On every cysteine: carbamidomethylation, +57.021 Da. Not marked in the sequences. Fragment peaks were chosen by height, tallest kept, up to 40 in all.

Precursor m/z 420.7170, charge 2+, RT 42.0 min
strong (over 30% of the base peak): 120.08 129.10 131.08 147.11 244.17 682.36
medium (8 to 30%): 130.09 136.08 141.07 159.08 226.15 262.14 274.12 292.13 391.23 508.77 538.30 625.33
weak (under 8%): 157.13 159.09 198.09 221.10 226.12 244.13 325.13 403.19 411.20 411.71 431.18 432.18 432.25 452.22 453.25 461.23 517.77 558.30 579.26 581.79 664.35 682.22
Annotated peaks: 147.11: y1; 244.17: y2; 391.23: y3; 538.30: y4; 625.33: y5; 682.36: y6; 159.08: b2; 129.10: y1-H2O; 130.09: y1-NH3; 226.15: y2-H2O; 664.35: y6-H2O; 141.07: b2-H2O; 198.09: b3-H2O; 432.18: b5-H2O; 579.26: b6-H2O; 131.08: a2; 411.71: parent-H2O 2+; 274.12: int GSF-H2O; 292.13: int GSF; 120.08: imm F
First choice: GTGSFFPK (0.99)
Modifications: none | Molecular formula: C40H57N9O11 | Theoretical neutral mass: 839.4178 Da | Intensity explained: 82% | Bonds covered: 6 of 7 | Protein: Four and a half LIM domains protein 1 (FHL1, Q13642) | Residues: 137-144 | Neutral mass: 839.419 Da | Residues the ladder does not order: G1-T2

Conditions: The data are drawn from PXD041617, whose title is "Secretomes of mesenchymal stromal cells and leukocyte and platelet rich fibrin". The origin of the sample is Homo sapiens. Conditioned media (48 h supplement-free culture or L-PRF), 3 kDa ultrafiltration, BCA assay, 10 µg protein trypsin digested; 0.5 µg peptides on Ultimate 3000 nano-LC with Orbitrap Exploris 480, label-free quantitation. Conditions of this sample: material: L-PRF conditioned medium; extract: conditioned medium, 3 kDa ultrafiltration. Digestion enzyme: trypsin. Method used for fragmentation: HCD.